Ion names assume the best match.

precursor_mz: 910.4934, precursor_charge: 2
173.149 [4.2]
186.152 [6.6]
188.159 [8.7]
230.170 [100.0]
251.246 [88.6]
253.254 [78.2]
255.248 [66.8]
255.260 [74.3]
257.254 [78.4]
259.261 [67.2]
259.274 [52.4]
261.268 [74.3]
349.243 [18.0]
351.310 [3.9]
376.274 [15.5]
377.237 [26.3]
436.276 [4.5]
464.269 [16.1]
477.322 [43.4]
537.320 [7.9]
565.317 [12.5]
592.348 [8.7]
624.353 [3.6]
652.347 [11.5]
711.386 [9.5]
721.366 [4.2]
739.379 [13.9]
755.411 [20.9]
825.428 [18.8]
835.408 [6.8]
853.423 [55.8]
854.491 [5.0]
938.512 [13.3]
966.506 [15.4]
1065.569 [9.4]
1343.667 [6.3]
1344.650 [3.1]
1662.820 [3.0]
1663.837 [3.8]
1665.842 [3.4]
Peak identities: {"230.170": "intact tag", "349.243": "a1", "376.274": "y1", "377.237": "b1", "436.276": "a2", "464.269": "b2", "477.322": "y2", "537.320": "a3", "565.317": "b3", "592.348": "y3", "624.353": "a4", "652.347": "b4", "711.386": "a5", "721.366": "b5-H2O", "739.379": "b5", "755.411": "y4", "825.428": "a6", "835.408": "b6-H2O", "853.423": "b6", "938.512": "a7", "966.506": "b7", "1065.569": "b8", "1343.667": "b10"}
Likeliest peptide: [+229.1629]-FSTSSNIVYN[+0.9840]TK[+229.1629] (prob. 0.99)
Modifications: a TMT 6/10/11-plex tag on the N-terminus, deamidation on N10 and a TMT 6/10/11-plex tag on K12; Chemical formula: C76[13C]8H132N16[15N]2O26; Error: -2.6 ppm; Explained intensity: 42%; Cleavages seen: 11 of 11; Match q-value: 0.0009; Protein match: VWFD domain-containing protein (MGAL_10B092382A, A0A8B6HNF8); Position in protein: 817-828

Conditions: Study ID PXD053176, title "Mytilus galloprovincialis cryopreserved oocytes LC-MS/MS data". Derived from Mytilus galloprovincialis. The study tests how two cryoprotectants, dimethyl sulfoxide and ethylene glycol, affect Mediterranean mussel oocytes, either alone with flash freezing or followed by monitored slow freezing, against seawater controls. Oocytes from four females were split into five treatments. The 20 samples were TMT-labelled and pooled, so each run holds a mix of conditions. The sample: material: oocytes; multiplexed conditions: seawater control, DMSO 1.5 M, ethylene glycol 1.5 M, each cryoprotectant with flash freezing or monitored slow freezing; fraction: 5. Proteins were proteolysed with trypsin. The mass spectrometer was LTQ Orbitrap Elite.